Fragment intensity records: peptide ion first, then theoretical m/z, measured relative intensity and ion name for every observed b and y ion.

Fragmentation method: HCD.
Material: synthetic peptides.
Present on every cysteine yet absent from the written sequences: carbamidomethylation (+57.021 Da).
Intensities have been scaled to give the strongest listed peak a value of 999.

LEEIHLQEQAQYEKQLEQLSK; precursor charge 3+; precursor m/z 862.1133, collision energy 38
147.113 / 350 <y1>, 234.145 / 669 <y2>, 243.134 / 999 <b2>, 347.229 / 190 <y3>, 372.177 / 519 <b3>
475.287 / 130 <y4>, 485.261 / 60 <b4>, 596.304 / 40 <b10²⁺>, 604.330 / 200 <y5>, 622.320 / 440 <b5>
717.414 / 130 <y6>, 735.404 / 330 <b6>, 845.473 / 120 <y7>, 863.462 / 250 <b7>, 973.568 / 130 <y8>
992.505 / 230 <b8>, 1120.563 / 100 <b9>, 1191.600 / 100 <b10>, 1265.674 / 70 <y10>, 1319.659 / 50 <b11>
1393.732 / 40 <y11>, 1611.765 / 40 <b13>

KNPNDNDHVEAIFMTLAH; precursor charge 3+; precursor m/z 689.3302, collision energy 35
156.077 / 999 <y1>, 227.114 / 250 <y2>, 243.145 / 80 <b2>, 340.198 / 70 <y3>, 441.246 / 70 <y4>
468.202 / 120 <b8²⁺>, 517.736 / 40 <b9²⁺>, 569.268 / 20 <b5>, 572.286 / 50 <y5>, 582.257 / 100 <b10²⁺>
617.776 / 230 <b11²⁺>, 674.318 / 100 <b12²⁺>, 719.354 / 70 <y6>, 747.852 / 50 <b13²⁺>, 798.338 / 80 <b7>
813.372 / 10 <b14²⁺>, 832.439 / 30 <y7>, 863.896 / 20 <y15²⁺>, 903.476 / 30 <y8>, 912.423 / 60 <y16²⁺>
935.397 / 40 <b8>, 1032.518 / 50 <y9>, 1131.587 / 20 <y10>

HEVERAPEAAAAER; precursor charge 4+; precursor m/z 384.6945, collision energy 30
175.119 / 390 <y1>, 188.103 / 40 <y3²⁺>, 223.622 / 70 <y4²⁺>, 267.109 / 330 <b2>, 304.162 / 250 <y2>
326.164 / 90 <b5²⁺>, 359.180 / 10 <y7²⁺>, 361.683 / 240 <b6²⁺>, 366.177 / 40 <b3>, 375.199 / 769 <y3>
410.209 / 90 <b7²⁺>, 446.236 / 859 <y4>, 474.730 / 999 <b8²⁺>, 510.249 / 809 <b9²⁺>, 517.273 / 190 <y5>
545.767 / 170 <b10²⁺>, 588.310 / 40 <y6>, 651.321 / 20 <b5>, 722.358 / 50 <b6>, 948.453 / 90 <b8>
1019.490 / 20 <b9>

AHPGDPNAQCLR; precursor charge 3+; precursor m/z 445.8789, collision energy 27
175.119 / 140 <y1>, 209.103 / 629 <b2>, 224.620 / 40 <y3²⁺>, 239.606 / 20 <b5²⁺>, 288.132 / 50 <b6²⁺>
288.203 / 160 <y2>, 288.650 / 40 <y4²⁺>, 324.168 / 60 <y5²⁺>, 345.154 / 120 <b7²⁺>, 363.178 / 20 <b4>
380.672 / 230 <b8²⁺>, 429.716 / 140 <y7²⁺>, 448.234 / 999 <y3>, 478.204 / 769 <b5>, 564.267 / 100 <y10²⁺>
575.257 / 190 <b6>, 576.292 / 569 <y4>, 647.329 / 430 <y5>, 689.300 / 280 <b7>, 760.337 / 140 <b8>
761.372 / 100 <y6>, 858.425 / 40 <y7>

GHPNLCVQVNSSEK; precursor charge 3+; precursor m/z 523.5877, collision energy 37
147.113 / 340 <y1>, 195.088 / 619 <b2>, 260.137 / 140 <b5²⁺>, 276.155 / 190 <y2>, 292.140 / 30 <b3>
340.153 / 110 <b6²⁺>, 363.187 / 360 <y3>, 389.687 / 50 <b7²⁺>, 406.183 / 709 <b4>, 450.219 / 519 <y4>
519.267 / 809 <b5>, 564.262 / 999 <y5>, 663.331 / 959 <y6>, 679.298 / 879 <b6>, 756.367 / 90 <y13²⁺>
778.366 / 250 <b7>, 791.389 / 450 <y7>, 890.458 / 200 <y8>, 906.425 / 140 <b8>

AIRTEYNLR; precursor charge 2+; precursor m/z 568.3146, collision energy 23
175.119 / 989 <y1>, 185.128 / 250 <b2>, 288.203 / 110 <y2>, 341.230 / 529 <b3>, 424.717 / 160 <b7²⁺>
476.254 / 150 <y7²⁺>, 481.259 / 110 <b8²⁺>, 565.309 / 899 <y4>, 571.320 / 999 <b5>, 694.352 / 210 <y5>
734.383 / 130 <b6>, 848.426 / 460 <b7>, 961.510 / 789 <b8>

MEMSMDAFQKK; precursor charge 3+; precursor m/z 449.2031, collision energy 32
147.113 / 220 <y1>, 261.090 / 699 <b2>, 275.208 / 390 <y2>, 275.671 / 90 <y4²⁺>, 311.190 / 210 <y5²⁺>
368.703 / 100 <y6²⁺>, 392.131 / 60 <b3>, 403.266 / 280 <y3>, 434.223 / 200 <y7²⁺>, 477.739 / 420 <y8²⁺>
479.163 / 70 <b4>, 543.260 / 270 <y9²⁺>, 550.335 / 509 <y4>, 607.781 / 100 <y10²⁺>, 621.372 / 649 <y5>
725.230 / 20 <b6>, 736.399 / 999 <y6>, 867.439 / 470 <y7>, 954.471 / 979 <y8>

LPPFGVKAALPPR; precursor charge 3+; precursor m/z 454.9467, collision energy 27
175.119 / 80 <y1>, 185.116 / 20 <y3²⁺>, 211.144 / 140 <b2>, 272.172 / 20 <y2>, 369.224 / 220 <y3>
370.229 / 50 <b7²⁺>, 376.742 / 20 <y7²⁺>, 441.266 / 40 <b9²⁺>, 482.309 / 60 <y4>, 528.322 / 80 <y10²⁺>
553.346 / 80 <y5>, 576.848 / 999 <y11²⁺>, 611.355 / 20 <b6>, 624.383 / 120 <y6>, 625.374 / 350 <y12²⁺>
752.478 / 80 <y7>, 881.524 / 10 <b9>, 908.568 / 30 <y9>

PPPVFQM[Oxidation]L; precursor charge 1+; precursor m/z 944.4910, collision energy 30
195.113 / 216 <b2>, 279.137 / 117 <y2>, 391.234 / 666 <b4>, 407.196 / 83 <y3>, 538.302 / 516 <b5>
554.264 / 100 <y4>, 666.361 / 300 <b6>, 750.385 / 316 <y6>, 813.396 / 117 <b7>, 847.438 / 999 <y7>